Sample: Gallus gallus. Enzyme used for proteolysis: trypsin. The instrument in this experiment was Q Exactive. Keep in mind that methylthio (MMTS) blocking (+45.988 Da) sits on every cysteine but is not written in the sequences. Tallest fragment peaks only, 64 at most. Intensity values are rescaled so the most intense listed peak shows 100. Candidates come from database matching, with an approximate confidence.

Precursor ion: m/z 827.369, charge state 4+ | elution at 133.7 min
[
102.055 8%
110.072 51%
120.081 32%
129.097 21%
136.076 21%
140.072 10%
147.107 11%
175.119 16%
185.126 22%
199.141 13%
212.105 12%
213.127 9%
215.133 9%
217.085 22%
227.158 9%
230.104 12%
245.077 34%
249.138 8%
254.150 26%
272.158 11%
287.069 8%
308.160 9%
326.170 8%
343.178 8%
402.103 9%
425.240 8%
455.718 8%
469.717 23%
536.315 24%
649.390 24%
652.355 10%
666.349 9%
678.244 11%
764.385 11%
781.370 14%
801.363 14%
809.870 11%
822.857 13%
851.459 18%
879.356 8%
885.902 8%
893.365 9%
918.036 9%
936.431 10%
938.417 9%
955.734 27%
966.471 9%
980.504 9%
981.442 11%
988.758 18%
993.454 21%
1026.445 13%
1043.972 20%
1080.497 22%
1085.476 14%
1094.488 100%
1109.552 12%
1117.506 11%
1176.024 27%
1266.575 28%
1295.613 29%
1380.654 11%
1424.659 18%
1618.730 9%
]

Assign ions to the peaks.
102.06	imm(E)
110.07	imm(H)
120.08	imm(F)
136.08	imm(Y)
175.12	y1
212.11	b2-18
245.08	internal ED
326.17	b3-17
425.24	b4-17
469.72	b8-18(2+)
536.32	y4
652.36	b6-18
781.37	y13(2+)
801.36	b7-18
809.87	y14(2+)
822.86	p-18(4+)
851.46	y7
918.04	y23(3+)
938.42	b8-18
955.73	y24(3+)
980.50	y8
981.44	y17(2+)
988.76	y25(3+)
1026.45	y26(3+)
1085.48	y19-18(2+)
1094.49	y19(2+)
1109.55	y9
1176.02	y20(2+)
1295.61	y11
1424.66	y12
1618.73	y14

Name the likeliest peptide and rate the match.
QTLVLDCHYPEDEVGHEGEEESDIFTIR
Confidence: 99%
Next best: n/a

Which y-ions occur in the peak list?
y1, y4, y7, y8, y9, y11, y12, y13, y14, y17, y19, y20, y23, y24, y25 and y26.